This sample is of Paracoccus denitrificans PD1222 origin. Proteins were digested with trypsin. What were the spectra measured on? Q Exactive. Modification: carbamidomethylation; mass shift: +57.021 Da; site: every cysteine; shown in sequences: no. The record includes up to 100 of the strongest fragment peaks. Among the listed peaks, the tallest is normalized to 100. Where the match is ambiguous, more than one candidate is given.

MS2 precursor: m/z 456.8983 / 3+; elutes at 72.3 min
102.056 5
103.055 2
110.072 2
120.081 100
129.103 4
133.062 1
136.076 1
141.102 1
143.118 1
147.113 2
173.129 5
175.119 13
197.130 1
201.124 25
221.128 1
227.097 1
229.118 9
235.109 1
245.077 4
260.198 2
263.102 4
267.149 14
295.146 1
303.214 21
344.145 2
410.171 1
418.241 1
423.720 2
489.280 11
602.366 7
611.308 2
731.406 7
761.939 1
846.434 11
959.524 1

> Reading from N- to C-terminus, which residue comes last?
Arginine (R)

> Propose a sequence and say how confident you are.
FFDIDEIADKR
How sure: 0.99

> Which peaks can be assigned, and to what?
175.119 [y1] | 303.214 [y2] | 418.241 [y3] | 489.280 [y4] | 602.366 [y5] | 731.406 [y6] | 846.434 [y7] | 423.720 [y7++] | 959.524 [y8] | 611.308 [y10++] | 295.146 [b2] | 410.171 [b3] | 267.149 [a2] | 201.124 [internal DI-CO] | 229.118 [internal DI] | 235.109 [internal FD-CO] | 245.077 [internal DE] | 263.102 [internal FD] | 344.145 [internal DID] | 102.056 [immonium E] | 120.081 [immonium F]

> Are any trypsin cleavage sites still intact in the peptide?
The number of missed sites is 1: after K10.

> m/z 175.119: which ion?
The peak at m/z 175.119 belongs to y1, i.e. the last residue (R), charge 1+.

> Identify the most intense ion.
It is immonium F at m/z 120.081: the immonium ion of phenylalanine.

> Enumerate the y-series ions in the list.
y1, y2, y3, y4, y5, y6, y7, y8 and y10.